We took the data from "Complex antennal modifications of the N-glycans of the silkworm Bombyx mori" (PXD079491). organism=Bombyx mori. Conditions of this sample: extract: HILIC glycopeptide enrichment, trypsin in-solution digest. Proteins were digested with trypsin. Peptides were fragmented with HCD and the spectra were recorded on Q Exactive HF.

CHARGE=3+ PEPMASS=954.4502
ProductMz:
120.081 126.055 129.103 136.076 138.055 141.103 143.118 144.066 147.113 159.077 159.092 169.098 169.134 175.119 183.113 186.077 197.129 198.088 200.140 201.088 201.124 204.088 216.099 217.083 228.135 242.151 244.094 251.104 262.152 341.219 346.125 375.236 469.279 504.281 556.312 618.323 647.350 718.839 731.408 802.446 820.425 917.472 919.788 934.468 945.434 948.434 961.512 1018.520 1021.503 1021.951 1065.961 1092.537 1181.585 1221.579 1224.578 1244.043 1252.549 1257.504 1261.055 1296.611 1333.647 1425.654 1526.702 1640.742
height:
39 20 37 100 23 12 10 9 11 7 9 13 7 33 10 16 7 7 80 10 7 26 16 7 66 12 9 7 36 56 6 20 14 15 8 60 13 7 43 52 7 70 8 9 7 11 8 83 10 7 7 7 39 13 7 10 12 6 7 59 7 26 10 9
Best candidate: NLIQSTYNSAENTEDYTDALNELSR
Confidence in the match: confident
Precursor error: +10.1 ppm
Source protein: BRO1 domain-containing protein (A0A8R1WH06)
Residues: 23-47
Order taken from the database: N1-L2, T6-Y7
What each peak is: 136.076: immonium Y, 159.077: int SA, 175.119: y1, 183.113: int LS-18, 198.088: int QS-18, 200.140: a2, 201.088: int AE, 201.124: int LS, 216.099: int QS, 217.083: int TD, 228.135: b2, 242.151: int IQ, 244.094: int EN, 262.152: y2, 341.219: b3, 346.125: int TED, 375.236: y3, 469.279: b4, 504.281: y4, 556.312: b5, 618.323: y5, 731.408: y6, 802.446: y7, 820.425: b7, 917.472: y8, 934.468: b8, 948.434: precursor-18^3, 1018.520: y9, 1021.503: b9, 1092.537: b10, 1181.585: y10, 1221.579: b11, 1252.549: y22-17^2, 1261.055: y22^2, 1296.611: y11, 1425.654: y12, 1526.702: y13, 1640.742: y14